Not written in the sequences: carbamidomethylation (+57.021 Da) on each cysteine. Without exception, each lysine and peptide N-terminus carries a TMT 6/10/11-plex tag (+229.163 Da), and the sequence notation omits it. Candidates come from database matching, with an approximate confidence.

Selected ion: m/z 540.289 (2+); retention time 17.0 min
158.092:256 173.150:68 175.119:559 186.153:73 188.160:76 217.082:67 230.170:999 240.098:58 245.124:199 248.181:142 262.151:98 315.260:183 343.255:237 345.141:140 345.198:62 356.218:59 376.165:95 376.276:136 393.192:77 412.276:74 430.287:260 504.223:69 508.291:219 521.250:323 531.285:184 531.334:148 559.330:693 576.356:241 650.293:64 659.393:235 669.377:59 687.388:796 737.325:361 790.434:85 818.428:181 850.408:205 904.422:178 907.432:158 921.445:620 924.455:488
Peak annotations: 175.119 [y1]; 262.151 [y2]; 393.192 [y3]; 521.250 [y4]; 650.293 [y5]; 737.325 [y6]; 343.255 [b1]; 430.287 [b2]; 559.330 [b3]; 687.388 [b4]; 818.428 [b5]; 158.092 [y1-NH3]; 245.124 [y2-NH3]; 376.165 [y3-NH3]; 504.223 [y4-NH3]; 412.276 [b2-H2O]; 669.377 [b4-H2O]; 315.260 [a1]; 531.334 [a3]; 659.393 [a4]; 790.434 [a5]; 531.285 [precursor-H2O++]; 217.082 [int. SE]; 345.141 [int. SEQ]; 230.170 [tag ion]
Leading candidate: LSEQMSR (prob. 0.99)
Molecular formula: C41[13C]4H79N12[15N]O15S
Matched intensity: 70%
Protein's organism: Rattus norvegicus

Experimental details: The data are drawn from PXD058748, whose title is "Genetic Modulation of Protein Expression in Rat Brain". Sampled organism(s): Rattus norvegicus. Sample conditions: material: whole brain. Protein digestion was performed with trypsin. Mass spectrometer: Orbitrap Fusion. Fragmentation method: HCD.